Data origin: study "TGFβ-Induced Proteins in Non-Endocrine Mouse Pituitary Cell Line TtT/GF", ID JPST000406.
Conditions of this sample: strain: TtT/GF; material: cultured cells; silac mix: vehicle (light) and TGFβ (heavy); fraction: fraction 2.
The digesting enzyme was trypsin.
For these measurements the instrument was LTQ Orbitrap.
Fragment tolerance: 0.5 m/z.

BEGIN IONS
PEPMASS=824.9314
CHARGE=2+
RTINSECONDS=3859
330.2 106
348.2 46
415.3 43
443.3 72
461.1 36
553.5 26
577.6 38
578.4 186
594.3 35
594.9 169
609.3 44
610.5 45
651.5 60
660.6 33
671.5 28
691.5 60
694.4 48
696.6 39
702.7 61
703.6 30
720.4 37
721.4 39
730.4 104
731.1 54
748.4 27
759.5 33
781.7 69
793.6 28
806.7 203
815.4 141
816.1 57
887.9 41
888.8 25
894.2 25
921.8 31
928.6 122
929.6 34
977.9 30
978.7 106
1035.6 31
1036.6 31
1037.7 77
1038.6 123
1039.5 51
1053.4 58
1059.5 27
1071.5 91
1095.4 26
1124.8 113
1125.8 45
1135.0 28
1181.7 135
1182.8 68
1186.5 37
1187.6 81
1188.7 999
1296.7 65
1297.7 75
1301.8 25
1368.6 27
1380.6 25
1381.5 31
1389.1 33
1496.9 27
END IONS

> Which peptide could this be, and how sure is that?
1. MESLPLGDDLPSLQK[Label:13C(6)] (near certain)

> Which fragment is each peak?
1188.7 y11, 806.7 y7, 578.4 y5, 594.9 y11^2, 978.7 y9, 330.2 b3-18, 1071.5 b10, 443.3 b4-18, 651.5 y12^2, 691.5 y6, 1053.4 b10-18, 816.1 p-18^2, 348.2 b3, 759.5 y14^2, 671.5 b6, 1496.9 b14, 1368.6 b13, 1301.8 y12

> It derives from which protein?
Utrophin (Utrn, E9Q6R7), residues 444 to 458.

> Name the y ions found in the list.
y5, y6, y7, y9, y11, y12 and y14.

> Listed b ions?
b3, b6, b10, b13 and b14.